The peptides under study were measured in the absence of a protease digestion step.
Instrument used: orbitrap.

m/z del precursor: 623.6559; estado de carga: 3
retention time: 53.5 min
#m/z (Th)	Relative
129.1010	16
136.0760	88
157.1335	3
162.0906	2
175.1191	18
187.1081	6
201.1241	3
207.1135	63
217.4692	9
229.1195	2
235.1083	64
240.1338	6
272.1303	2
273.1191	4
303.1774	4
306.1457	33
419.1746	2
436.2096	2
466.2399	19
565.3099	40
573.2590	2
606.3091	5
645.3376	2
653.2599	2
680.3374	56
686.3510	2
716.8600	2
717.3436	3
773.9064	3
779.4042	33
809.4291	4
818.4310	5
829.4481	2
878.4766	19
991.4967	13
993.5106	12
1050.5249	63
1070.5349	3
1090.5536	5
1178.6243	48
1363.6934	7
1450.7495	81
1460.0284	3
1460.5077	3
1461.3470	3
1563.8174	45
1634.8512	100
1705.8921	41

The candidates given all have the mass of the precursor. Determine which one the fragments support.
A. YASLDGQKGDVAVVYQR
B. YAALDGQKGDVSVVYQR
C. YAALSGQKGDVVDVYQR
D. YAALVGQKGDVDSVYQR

(C)

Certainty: 99%
Ion assignments:
mz,ion
136.0760,immonium Y
175.1191,y1
201.1241,int LS
207.1135,a2
235.1083,b2
273.1191,int SGQ
303.1774,y2
306.1457,b3
466.2399,y3
565.3099,y4
680.3374,y5
716.8600,y13-H2O^2
773.9064,y14-NH3^2
779.4042,y6
878.4766,y7
991.4967,b10
993.5106,y8
1050.5249,y9
1090.5536,b11
1178.6243,y10
1363.6934,y12
1563.8174,y14
1634.8512,y15
1705.8921,y16